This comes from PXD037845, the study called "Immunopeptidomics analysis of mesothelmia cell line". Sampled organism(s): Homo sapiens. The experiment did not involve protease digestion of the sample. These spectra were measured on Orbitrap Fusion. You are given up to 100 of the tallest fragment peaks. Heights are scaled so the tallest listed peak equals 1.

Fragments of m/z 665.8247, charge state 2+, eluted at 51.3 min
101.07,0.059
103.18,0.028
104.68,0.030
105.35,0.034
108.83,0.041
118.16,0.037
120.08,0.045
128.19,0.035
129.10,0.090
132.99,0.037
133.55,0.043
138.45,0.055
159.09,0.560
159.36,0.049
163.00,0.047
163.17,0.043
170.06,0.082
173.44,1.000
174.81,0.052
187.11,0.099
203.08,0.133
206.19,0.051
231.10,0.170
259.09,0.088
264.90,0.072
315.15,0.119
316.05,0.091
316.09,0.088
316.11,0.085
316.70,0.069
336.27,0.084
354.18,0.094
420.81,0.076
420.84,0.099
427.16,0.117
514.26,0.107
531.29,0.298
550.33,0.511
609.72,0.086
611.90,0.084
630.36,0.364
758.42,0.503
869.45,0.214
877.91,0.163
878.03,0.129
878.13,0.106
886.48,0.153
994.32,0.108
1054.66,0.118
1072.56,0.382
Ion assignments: 531.29 y_4, 630.36 y_5, 758.42 y_6, 886.48 y_7, 1072.56 y_8, 259.09 b_2, 869.45 y_7-NH3, 427.16 b_3-H2O, 231.10 a_2, 315.15 internal-WQ, 101.07 immonium Q, 159.09 immonium W
Best match: EEWQQVDRQL
Est. probability: 0.99
Lower-ranked matches: none found
Mods: none
Elemental formula: C57H87N17O20
Calculated mass: 1329.6313 Da
Mass error: +2.6 ppm
Matched intensity: 42%
Bond coverage: 5 of 9
Protein: Lamina-associated polypeptide 2, isoform alpha (TMPO, P42166)
Species: Homo sapiens
Residues whose order the peaks leave open: D7-L10